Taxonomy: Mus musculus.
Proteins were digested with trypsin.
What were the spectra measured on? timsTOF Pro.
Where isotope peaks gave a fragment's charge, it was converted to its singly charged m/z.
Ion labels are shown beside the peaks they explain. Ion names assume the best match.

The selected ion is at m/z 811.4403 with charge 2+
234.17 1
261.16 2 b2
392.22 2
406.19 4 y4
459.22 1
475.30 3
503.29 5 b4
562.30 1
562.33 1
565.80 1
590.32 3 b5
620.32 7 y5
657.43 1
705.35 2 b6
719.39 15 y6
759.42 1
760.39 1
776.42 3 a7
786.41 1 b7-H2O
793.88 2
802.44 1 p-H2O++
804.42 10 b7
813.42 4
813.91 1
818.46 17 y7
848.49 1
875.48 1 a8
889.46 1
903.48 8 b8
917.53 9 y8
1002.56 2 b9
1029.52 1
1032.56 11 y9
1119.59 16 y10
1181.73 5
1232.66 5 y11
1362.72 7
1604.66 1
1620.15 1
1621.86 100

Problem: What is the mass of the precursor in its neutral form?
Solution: In daltons, 1620.866, from (m/z − 1.00728) × 2.

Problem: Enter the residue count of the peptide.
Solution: 14 residues in total.

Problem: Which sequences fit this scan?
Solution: LFEISDVVVK[hydroxyisobutyryl]DSGK, 90%

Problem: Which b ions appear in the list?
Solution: b2, b4, b5, b6, b7, b8 and b9.